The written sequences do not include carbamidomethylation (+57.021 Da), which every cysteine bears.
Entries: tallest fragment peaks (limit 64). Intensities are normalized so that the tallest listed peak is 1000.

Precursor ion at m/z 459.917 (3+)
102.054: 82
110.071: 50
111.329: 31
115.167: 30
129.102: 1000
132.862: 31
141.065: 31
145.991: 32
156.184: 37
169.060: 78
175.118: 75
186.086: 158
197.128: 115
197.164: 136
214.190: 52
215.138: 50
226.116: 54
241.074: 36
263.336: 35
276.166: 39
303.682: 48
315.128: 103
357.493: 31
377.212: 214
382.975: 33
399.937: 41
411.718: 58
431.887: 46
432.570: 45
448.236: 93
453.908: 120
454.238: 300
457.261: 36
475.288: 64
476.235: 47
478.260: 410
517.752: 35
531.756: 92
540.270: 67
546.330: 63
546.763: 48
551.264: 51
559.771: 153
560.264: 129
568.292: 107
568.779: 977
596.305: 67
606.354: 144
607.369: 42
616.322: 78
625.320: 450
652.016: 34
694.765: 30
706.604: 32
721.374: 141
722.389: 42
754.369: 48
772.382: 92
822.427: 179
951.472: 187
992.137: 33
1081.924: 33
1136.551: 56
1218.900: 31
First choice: KIGQETDKTTTR, probability 99%
Mods: none
Elemental formula: C56H100N18O22
Calculated mass: 1376.7260 Da
Explained intensity: 62%
Observed mass: 1376.729 Da
Peak labels:
102.054: 82 "immonium E"
110.071: 50 "unassigned"
111.329: 31 "unassigned"
115.167: 30 "unassigned"
129.102: 1000 "unassigned"
132.862: 31 "unassigned"
141.065: 31 "unassigned"
145.991: 32 "unassigned"
156.184: 37 "unassigned"
169.060: 78 "unassigned"
175.118: 75 "y1"
186.086: 158 "internal GQ"
197.128: 115 "unassigned"
197.164: 136 "unassigned"
214.190: 52 "a2"
215.138: 50 "unassigned"
226.116: 54 "unassigned"
241.074: 36 "unassigned"
263.336: 35 "unassigned"
276.166: 39 "y2"
303.682: 48 "y5^2"
315.128: 103 "internal GQE"
357.493: 31 "unassigned"
377.212: 214 "y3"
382.975: 33 "unassigned"
399.937: 41 "unassigned"
411.718: 58 "y7^2"
431.887: 46 "unassigned"
432.570: 45 "unassigned"
448.236: 93 "unassigned"
453.908: 120 "p-H2O^3"
454.238: 300 "p-NH3^3"
457.261: 36 "unassigned"
475.288: 64 "unassigned"
476.235: 47 "y8^2"
478.260: 410 "y4"
517.752: 35 "unassigned"
531.756: 92 "y9-NH3^2"
540.270: 67 "y9^2"
546.330: 63 "unassigned"
546.763: 48 "unassigned"
551.264: 51 "unassigned"
559.771: 153 "y10-H2O^2"
560.264: 129 "y10-NH3^2"
568.292: 107 "unassigned"
568.779: 977 "y10^2"
596.305: 67 "unassigned"
606.354: 144 "y5"
607.369: 42 "unassigned"
616.322: 78 "y11-H2O^2"
625.320: 450 "y11^2"
652.016: 34 "unassigned"
694.765: 30 "unassigned"
706.604: 32 "unassigned"
721.374: 141 "y6"
722.389: 42 "unassigned"
754.369: 48 "b7-H2O"
772.382: 92 "b7"
822.427: 179 "y7"
951.472: 187 "y8"
992.137: 33 "unassigned"
1081.924: 33 "unassigned"
1136.551: 56 "y10"
1218.900: 31 "unassigned"

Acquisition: The sample derives from Homo sapiens. Precursors were fragmented using HCD.